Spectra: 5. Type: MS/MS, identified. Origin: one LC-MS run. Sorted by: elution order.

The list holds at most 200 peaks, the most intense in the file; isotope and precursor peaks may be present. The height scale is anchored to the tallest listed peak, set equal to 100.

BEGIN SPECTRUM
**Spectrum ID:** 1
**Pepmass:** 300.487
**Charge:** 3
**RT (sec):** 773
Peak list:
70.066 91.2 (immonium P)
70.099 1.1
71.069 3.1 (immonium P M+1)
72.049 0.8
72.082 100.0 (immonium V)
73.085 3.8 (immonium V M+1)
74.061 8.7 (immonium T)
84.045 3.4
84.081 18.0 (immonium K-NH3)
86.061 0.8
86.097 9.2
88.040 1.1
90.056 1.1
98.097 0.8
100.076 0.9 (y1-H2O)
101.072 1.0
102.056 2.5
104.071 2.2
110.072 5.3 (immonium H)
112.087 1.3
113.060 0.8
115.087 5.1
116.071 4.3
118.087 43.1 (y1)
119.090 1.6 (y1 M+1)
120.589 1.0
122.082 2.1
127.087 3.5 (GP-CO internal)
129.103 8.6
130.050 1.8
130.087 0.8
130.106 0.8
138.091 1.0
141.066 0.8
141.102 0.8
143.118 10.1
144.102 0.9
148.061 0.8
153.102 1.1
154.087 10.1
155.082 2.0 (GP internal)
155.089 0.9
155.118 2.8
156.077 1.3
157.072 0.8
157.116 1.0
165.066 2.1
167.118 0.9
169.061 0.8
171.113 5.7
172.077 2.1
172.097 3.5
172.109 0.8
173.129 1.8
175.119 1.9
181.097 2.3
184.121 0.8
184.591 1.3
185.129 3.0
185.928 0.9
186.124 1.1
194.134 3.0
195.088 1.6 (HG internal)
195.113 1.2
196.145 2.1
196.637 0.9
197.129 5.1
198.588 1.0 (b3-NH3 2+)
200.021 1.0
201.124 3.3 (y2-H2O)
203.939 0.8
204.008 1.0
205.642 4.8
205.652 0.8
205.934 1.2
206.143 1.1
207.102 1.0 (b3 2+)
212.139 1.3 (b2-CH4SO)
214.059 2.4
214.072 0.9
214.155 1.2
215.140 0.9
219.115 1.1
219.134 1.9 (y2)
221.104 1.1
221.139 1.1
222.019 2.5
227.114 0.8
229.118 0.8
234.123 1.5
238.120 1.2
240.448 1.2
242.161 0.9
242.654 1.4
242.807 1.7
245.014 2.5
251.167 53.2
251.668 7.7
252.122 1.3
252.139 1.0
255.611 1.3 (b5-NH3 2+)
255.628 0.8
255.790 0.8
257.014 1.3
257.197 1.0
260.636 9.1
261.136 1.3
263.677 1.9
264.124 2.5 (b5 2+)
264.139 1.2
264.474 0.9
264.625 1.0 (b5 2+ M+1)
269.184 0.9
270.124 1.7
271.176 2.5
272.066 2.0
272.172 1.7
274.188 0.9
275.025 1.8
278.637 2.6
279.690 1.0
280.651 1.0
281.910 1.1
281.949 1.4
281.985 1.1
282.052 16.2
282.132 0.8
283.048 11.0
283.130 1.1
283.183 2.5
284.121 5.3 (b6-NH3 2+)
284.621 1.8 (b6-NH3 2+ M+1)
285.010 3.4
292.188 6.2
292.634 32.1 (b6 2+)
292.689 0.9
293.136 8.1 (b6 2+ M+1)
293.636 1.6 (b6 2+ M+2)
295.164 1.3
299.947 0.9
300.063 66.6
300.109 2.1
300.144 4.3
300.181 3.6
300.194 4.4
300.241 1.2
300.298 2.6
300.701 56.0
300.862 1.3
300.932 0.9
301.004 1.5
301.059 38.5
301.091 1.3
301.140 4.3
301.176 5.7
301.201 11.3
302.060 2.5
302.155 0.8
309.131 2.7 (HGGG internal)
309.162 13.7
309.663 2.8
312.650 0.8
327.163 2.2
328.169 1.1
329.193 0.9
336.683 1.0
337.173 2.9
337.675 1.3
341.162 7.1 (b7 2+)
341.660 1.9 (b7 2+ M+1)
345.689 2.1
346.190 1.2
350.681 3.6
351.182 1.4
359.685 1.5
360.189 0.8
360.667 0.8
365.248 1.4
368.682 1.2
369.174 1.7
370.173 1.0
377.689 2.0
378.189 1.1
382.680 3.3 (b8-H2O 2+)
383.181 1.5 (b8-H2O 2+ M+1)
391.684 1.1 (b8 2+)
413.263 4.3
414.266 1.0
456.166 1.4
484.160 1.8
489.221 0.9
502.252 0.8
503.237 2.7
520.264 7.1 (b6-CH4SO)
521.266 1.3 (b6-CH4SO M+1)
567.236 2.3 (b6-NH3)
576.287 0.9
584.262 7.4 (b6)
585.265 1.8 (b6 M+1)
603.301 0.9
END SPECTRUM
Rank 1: KM[Oxidation]HGGGPTV (prob. 0.90)
Modifications: oxidation on M2

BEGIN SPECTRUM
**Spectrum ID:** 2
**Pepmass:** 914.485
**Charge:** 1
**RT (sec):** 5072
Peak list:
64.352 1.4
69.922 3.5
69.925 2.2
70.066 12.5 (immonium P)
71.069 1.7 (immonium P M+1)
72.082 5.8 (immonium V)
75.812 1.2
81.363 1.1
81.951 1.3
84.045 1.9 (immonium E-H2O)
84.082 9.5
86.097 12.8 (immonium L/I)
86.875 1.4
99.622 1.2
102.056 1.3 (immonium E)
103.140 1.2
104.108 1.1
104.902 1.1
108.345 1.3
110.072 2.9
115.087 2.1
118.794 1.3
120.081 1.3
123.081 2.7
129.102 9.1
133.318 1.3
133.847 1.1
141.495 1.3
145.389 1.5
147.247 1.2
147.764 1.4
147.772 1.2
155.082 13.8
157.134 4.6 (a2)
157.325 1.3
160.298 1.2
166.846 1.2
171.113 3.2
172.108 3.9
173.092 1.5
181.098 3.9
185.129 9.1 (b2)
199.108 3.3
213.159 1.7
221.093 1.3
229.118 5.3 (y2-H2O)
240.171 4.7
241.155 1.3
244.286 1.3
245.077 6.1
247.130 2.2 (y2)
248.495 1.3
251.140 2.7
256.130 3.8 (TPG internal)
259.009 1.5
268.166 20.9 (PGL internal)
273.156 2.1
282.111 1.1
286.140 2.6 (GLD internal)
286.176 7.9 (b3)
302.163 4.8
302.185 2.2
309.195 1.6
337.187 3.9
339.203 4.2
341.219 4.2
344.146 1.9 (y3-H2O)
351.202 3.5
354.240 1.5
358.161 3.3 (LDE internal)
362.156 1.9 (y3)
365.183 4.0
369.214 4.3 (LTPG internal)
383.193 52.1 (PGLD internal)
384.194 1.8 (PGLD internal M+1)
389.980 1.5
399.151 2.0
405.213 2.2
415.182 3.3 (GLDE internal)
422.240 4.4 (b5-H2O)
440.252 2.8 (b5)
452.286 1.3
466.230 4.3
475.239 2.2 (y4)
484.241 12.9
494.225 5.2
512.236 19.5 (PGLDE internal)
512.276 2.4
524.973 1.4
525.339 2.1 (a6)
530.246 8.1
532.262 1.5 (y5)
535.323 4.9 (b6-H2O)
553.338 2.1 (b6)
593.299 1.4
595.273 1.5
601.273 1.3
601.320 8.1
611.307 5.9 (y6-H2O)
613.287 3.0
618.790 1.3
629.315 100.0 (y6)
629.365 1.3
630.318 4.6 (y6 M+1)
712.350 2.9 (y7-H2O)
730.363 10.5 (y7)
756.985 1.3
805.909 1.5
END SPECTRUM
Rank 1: ALTPGLDEV (prob. 0.99)
Modifications: none

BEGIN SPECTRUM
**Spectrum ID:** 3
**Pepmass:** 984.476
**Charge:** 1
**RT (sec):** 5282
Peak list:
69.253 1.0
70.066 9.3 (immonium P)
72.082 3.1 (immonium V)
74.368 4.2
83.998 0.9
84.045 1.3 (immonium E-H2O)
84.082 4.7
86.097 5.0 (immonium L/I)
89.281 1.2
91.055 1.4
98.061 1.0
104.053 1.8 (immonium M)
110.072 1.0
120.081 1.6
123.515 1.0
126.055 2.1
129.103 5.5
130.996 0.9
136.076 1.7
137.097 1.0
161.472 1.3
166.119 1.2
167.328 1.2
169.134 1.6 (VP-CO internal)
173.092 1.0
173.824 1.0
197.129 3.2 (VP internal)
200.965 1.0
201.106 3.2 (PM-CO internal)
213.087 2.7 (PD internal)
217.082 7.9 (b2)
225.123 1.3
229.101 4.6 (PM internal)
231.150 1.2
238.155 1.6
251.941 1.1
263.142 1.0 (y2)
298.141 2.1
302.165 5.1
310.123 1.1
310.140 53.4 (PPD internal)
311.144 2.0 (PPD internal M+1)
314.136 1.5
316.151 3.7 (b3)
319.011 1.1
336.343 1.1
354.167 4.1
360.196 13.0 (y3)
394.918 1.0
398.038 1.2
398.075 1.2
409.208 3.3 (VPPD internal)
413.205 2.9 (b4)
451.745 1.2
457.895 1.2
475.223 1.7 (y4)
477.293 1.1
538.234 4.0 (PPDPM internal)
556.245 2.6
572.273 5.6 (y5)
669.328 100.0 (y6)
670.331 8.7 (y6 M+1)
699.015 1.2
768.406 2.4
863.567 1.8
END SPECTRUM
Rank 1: SEVPPDPML (prob. 0.99)
Modifications: none

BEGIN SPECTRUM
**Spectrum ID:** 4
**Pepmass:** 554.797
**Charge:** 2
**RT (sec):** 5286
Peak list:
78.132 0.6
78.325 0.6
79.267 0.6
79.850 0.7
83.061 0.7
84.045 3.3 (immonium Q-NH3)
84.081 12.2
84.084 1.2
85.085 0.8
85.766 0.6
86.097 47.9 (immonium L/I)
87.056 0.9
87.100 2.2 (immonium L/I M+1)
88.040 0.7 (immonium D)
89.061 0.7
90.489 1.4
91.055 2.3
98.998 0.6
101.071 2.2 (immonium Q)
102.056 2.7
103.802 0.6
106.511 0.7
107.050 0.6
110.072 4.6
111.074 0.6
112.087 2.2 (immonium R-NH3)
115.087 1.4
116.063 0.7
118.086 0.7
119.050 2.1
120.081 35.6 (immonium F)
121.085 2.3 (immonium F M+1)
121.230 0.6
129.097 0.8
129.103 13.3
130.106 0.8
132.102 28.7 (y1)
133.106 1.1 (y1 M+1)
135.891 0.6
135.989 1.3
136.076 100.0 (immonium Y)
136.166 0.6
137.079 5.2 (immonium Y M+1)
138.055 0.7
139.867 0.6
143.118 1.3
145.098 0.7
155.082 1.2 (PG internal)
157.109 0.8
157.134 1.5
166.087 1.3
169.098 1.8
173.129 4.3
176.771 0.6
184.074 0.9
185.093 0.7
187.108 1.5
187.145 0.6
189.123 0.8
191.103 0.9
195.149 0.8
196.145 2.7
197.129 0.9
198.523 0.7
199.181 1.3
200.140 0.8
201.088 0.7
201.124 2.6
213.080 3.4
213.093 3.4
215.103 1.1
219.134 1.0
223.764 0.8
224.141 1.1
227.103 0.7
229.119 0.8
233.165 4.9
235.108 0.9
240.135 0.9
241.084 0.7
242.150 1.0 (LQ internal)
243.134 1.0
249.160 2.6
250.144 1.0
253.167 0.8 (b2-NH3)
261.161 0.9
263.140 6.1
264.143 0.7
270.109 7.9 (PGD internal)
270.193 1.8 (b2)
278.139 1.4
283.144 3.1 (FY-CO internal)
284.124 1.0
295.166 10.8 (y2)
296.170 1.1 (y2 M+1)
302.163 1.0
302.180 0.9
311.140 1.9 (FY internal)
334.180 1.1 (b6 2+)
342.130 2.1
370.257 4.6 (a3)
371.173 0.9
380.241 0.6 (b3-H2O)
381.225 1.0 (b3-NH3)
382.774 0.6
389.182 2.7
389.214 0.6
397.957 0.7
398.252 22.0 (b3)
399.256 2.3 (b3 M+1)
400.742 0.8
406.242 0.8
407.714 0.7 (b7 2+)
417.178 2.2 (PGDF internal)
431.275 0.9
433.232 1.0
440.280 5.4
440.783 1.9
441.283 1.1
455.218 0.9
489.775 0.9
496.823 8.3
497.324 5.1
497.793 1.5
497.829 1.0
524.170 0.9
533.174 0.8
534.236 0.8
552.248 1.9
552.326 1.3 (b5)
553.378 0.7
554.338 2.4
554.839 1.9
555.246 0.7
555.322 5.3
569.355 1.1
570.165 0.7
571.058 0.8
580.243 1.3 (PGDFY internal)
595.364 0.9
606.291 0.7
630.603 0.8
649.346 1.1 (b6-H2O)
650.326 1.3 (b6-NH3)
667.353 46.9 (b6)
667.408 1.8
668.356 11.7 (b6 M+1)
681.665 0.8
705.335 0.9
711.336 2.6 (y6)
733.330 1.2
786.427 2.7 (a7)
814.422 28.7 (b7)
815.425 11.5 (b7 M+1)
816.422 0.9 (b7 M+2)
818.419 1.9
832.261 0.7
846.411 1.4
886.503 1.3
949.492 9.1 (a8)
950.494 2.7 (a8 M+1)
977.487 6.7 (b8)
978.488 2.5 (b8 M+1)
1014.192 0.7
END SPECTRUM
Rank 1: RLQPGDFYL (prob. 0.99)
Modifications: none

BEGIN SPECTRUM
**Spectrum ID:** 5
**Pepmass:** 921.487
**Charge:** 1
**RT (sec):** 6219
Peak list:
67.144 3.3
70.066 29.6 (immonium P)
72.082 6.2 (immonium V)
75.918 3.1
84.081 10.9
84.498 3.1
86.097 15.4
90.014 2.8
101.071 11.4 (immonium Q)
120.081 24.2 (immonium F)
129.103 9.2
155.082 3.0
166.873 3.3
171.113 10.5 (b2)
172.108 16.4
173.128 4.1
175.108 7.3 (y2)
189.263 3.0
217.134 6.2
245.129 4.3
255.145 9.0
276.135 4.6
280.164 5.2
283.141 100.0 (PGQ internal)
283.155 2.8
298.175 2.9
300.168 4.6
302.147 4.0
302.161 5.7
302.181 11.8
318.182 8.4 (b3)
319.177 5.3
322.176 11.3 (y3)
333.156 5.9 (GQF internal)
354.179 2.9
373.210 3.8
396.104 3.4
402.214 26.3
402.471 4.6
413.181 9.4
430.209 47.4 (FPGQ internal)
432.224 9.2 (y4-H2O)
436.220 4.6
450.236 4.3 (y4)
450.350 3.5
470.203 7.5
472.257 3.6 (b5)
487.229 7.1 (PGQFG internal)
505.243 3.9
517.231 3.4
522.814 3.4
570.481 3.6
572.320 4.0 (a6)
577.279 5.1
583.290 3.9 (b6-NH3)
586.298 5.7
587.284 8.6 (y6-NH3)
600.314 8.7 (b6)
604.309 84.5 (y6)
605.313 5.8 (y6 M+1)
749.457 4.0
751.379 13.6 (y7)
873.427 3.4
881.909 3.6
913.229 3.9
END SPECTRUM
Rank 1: AVFPGQFGV (prob. 0.99)
Modifications: none

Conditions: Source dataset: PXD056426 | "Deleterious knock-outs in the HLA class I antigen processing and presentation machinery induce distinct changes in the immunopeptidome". Organism of origin: Homo sapiens. Sample details: strain: HAP1; material: cultured cells; extract: HLA class I immunopeptides (W6/32 immunoprecipitation). Sample preparation did not include digestion with a protease. Instrument and fragmentation method: Q Exactive HF, HCD.